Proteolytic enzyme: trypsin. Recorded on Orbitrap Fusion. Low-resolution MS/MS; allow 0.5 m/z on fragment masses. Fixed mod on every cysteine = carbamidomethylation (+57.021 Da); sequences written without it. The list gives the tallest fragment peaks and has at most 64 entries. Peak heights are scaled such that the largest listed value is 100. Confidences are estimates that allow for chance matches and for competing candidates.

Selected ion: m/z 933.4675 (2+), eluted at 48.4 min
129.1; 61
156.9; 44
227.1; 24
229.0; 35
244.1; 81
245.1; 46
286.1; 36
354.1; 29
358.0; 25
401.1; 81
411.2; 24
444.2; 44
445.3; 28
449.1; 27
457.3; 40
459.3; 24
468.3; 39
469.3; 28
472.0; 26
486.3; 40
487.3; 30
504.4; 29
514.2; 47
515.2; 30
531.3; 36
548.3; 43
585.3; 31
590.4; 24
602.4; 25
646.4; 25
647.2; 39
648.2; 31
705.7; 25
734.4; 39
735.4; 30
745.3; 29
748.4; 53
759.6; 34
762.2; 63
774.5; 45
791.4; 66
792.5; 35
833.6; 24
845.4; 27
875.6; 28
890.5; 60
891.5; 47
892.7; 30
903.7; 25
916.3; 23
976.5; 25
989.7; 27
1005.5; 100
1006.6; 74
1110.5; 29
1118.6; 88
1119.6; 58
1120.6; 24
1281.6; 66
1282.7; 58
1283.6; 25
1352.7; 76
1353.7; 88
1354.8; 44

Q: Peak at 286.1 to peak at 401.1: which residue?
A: The gap comes to 115.0. The residue that fits is aspartate (D), residue mass 115.0.

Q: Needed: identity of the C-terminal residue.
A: Lysine [K].

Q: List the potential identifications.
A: GVEDIAYLDVGNYNVPK, confident

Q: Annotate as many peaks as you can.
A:
244.1,y(2)
457.3,y(4)
734.4,y(6)
791.4,y(7)
890.5,y(8)
1005.5,y(9)
1118.6,y(10)
1281.6,y(11)
1352.7,y(12)
156.9,b(2)
286.1,b(3)
401.1,b(4)
514.2,b(5)
585.3,b(6)
748.4,b(7)
976.5,b(9)
227.1,y(2)-NH3
602.4,y(5)-H2O
129.1,a(2)
792.5,y(7) iso1
1006.6,y(9) iso1
1119.6,y(10) iso1
1282.7,y(11) iso1

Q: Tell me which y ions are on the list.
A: y2, y4, y6, y7, y8, y9, y10, y11 and y12.

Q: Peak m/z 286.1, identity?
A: Identity of m/z 286.1: b(3) - the first 3 residues (GVE), charge 1+.